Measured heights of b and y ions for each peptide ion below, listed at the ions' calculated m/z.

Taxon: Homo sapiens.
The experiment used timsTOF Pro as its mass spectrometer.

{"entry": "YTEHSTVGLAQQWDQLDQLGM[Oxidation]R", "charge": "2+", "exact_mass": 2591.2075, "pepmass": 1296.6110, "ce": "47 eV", "data": [[1501.707, 274, "b13"], [1315.628, 701, "b12"], [1091.515, 999, "y9"], [988.473, 119, "b9"], [875.389, 440, "b8"], [848.429, 392, "y7"], [818.368, 119, "b7"], [735.345, 606, "y6"], [620.318, 380, "y5"], [618.252, 809, "b5"], [531.220, 666, "b4"]]}

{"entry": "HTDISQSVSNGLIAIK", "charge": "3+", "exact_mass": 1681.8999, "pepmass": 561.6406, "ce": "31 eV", "data": [[1001.599, 253, "y10"], [914.567, 87, "y9"], [868.416, 463, "b8"], [815.499, 999, "y8"], [769.348, 528, "b7"], [728.466, 463, "y7"], [682.315, 355, "b6"], [620.302, 80, "b12^2+"], [614.424, 456, "y6"], [563.760, 739, "b11^2+"], [557.402, 246, "y5"], [554.257, 355, "b5"], [478.228, 854, "b9^2+"], [467.225, 543, "b4"], [444.318, 492, "y4"], [354.141, 355, "b3"], [331.234, 362, "y3"], [239.114, 384, "b2"]]}

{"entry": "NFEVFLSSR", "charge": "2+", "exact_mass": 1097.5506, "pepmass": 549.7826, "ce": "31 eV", "data": [[984.515, 333, "y8"], [837.446, 282, "y7"], [750.382, 484, "b6"], [708.404, 676, "y6"], [609.336, 504, "y5"], [462.267, 999, "y4"], [391.161, 515, "b3"], [349.183, 333, "y3"], [262.119, 666, "b2"]]}

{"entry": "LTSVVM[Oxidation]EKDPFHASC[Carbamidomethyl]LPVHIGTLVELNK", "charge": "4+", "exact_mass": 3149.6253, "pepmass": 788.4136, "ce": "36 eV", "data": [[1389.204, 328, "b25^2+"], [1319.768, 154, "y12"], [1263.629, 70, "b11"], [1252.652, 391, "y22^2+"], [1139.572, 636, "b20^2+"], [1123.647, 168, "y10"], [1116.561, 84, "b10"], [1083.030, 524, "b19^2+"], [1066.570, 189, "y19^2+"], [1019.508, 245, "b9"], [1014.500, 224, "b18^2+"], [986.588, 70, "y9"], [916.440, 419, "b16^2+"], [875.980, 384, "y16^2+"], [873.504, 999, "y8"], [840.461, 510, "y15^2+"], [816.483, 203, "y7"], [779.882, 349, "b14^2+"], [736.366, 342, "b13^2+"], [716.930, 412, "y13^2+"], [715.435, 161, "y6"], [700.848, 482, "b12^2+"], [660.388, 335, "y12^2+"], [602.351, 77, "y5"], [562.327, 405, "y10^2+"], [503.282, 314, "y4"], [437.256, 419, "y8^2+"], [401.239, 531, "b4"], [374.240, 314, "y3"], [261.156, 601, "y2"], [215.139, 552, "b2"]]}

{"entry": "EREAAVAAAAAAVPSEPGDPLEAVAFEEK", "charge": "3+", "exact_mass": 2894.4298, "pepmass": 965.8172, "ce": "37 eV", "data": [[1530.732, 69, "y14"], [1494.755, 155, "b16"], [1401.690, 33, "y13"], [1181.627, 200, "b13"], [1172.593, 104, "b25^2+"], [1137.074, 122, "b24^2+"], [1132.589, 33, "y10"], [1082.559, 72, "b12"], [1052.021, 146, "b22^2+"], [1035.536, 30, "y9"], [1014.002, 113, "y20^2+"], [1011.522, 72, "b11"], [940.485, 185, "b10"], [907.446, 30, "y17^2+"], [869.448, 143, "b9"], [857.912, 239, "y16^2+"], [798.410, 39, "b8"], [793.409, 152, "y7"], [747.881, 92, "b16^2+"], [727.373, 60, "b7"], [722.372, 75, "y6"], [701.348, 206, "y13^2+"], [656.336, 30, "b6"], [623.304, 140, "y5"], [591.317, 426, "b13^2+"], [566.798, 146, "y10^2+"], [557.268, 72, "b5"], [552.266, 30, "y4"], [541.783, 999, "b12^2+"], [506.265, 597, "b11^2+"], [486.231, 128, "b4"], [470.746, 507, "b10^2+"], [435.227, 391, "b9^2+"], [405.198, 170, "y3"], [399.709, 286, "b8^2+"]]}

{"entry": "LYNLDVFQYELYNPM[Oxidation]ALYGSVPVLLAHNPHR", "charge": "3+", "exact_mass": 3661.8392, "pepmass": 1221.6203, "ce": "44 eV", "data": [[1580.290, 606, "y27^2+"], [1522.776, 999, "y26^2+"], [1285.610, 583, "b10"], [1254.147, 559, "y22^2+"], [1189.625, 535, "y21^2+"], [1156.567, 321, "b9"], [1051.552, 606, "y19^2+"], [994.530, 488, "y18^2+"], [993.504, 119, "b8"], [718.377, 690, "b6"], [626.867, 880, "y11^2+"], [504.282, 285, "b4"], [391.198, 738, "b3"]]}

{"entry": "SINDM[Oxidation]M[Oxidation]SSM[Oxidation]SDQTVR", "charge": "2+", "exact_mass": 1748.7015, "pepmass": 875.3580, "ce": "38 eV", "data": [[1575.597, 187, "b14"], [1549.593, 453, "y13"], [1476.529, 374, "b13"], [1435.550, 72, "y12"], [1320.523, 151, "y11"], [1247.422, 367, "b11"], [1173.487, 402, "y10"], [1132.396, 280, "b10"], [1045.364, 79, "b9"], [1026.452, 367, "y9"], [939.420, 510, "y8"], [898.328, 72, "b8"], [852.388, 970, "y7"], [811.296, 338, "b7"], [724.264, 999, "b6"], [705.353, 589, "y6"], [618.321, 539, "y5"], [577.229, 819, "b5"], [503.294, 712, "y4"], [430.193, 510, "b4"], [375.235, 791, "y3"], [315.166, 554, "b3"], [274.187, 726, "y2"]]}